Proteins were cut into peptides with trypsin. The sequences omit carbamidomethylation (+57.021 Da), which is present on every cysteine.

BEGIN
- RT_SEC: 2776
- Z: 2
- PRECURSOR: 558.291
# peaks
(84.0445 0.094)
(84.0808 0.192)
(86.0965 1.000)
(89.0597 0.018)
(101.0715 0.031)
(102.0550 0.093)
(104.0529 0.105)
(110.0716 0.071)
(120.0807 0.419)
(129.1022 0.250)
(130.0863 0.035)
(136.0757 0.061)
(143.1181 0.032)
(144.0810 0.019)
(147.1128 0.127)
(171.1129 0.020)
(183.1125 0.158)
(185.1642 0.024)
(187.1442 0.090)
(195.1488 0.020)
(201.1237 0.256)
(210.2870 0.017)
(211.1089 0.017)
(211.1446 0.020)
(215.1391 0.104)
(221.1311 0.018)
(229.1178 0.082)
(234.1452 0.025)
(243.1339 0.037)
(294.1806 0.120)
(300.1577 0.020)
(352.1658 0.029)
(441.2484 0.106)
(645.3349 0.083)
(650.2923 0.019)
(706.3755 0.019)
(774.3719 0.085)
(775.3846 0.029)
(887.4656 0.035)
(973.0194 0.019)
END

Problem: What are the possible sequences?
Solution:
1. EVLEGFFFK, 0.99

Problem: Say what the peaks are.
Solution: 147.1128 y1; 294.1806 y2; 441.2484 y3; 645.3349 y5; 887.4656 y7; 229.1178 b2; 129.1022 y1-H2O; 130.0863 y1-NH3; 211.1089 b2-H2O; 102.0550 a1; 201.1237 a2; 215.1391 LE-CO internal; 243.1339 LE internal; 300.1577 LEG internal; 352.1658 GFF internal; 84.0445 Imm-E-H2O; 84.0808 Imm-K-NH3; 86.0965 Imm-L/I; 120.0807 Imm-F

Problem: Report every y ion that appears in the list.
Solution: y1, y2, y3, y5 and y7.

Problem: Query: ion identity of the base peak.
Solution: m/z 86.0965 is labelled Imm-L/I, which refers to the immonium ion of leucine or isoleucine.